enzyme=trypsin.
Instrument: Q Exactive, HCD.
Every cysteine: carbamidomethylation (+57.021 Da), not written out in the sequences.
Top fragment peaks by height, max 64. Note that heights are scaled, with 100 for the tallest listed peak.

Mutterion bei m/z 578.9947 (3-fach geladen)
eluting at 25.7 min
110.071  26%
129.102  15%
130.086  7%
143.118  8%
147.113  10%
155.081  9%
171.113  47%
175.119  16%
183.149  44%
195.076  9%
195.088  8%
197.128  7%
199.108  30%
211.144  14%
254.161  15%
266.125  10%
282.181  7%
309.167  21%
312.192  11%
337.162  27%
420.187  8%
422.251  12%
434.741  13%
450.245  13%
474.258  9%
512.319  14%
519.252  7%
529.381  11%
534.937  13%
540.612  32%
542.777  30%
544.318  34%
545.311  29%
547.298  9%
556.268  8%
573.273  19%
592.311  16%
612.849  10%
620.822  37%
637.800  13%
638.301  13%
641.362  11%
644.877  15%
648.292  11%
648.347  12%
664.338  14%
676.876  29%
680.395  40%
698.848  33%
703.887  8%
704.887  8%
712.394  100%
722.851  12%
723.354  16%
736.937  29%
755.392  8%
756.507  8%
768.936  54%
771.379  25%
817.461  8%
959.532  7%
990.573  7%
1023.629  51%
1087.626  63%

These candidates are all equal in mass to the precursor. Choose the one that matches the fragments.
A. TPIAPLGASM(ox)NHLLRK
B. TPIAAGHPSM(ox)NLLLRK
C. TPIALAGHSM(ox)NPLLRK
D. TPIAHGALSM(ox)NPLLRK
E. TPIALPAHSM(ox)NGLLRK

(B)

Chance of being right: 0.99
Peak annotations: 110.07 imm(H), 129.10 y1-H2O, 130.09 y1-NH3, 147.11 y1, 171.11 a2, 199.11 b2, 266.13 int AGH, 282.18 int PIA, 312.19 b3, 337.16 int AAGH, 512.32 y9-CH4SO++, 529.38 y4, 544.32 y9++, 545.31 y15+++, 547.30 int PIAAGH, 612.85 y10++, 641.36 y11++, 644.88 y12-CH4SO++, 648.35 b7, 676.88 y12++, 680.40 y13-CH4SO++, 703.89 y13-NH3++, 712.39 y13++, 736.94 y14-CH4SO++, 756.51 y6, 768.94 y14++, 817.46 y15++, 990.57 y8, 1023.63 y9-CH4SO, 1087.63 y9